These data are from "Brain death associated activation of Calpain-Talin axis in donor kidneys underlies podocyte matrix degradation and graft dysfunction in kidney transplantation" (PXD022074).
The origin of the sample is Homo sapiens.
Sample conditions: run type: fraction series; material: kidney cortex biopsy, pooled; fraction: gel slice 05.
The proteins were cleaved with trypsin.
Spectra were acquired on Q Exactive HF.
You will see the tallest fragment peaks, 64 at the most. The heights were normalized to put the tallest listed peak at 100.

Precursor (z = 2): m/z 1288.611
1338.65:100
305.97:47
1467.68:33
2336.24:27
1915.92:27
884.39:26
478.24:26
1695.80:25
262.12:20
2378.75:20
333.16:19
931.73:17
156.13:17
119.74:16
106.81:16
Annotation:
m/z 262.12: b2
m/z 333.16: b3
m/z 478.24: y4
m/z 884.39: y7
m/z 1338.65: y11
m/z 1467.68: y12
Putative peptide: NFADTLGYNIEPIMLYQDMTAR (confidence 0.90)
PTMs: none
Calculated monoisotopic mass: 2575.2087 Da
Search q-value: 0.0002
From protein: von Willebrand factor A domain-containing protein 8 (VWA8, A3KMH1)
Species: Homo sapiens
Order not fixed by the main ion series: N1-F2, D4-I10, P12-L15, Y16-D18, M19-R22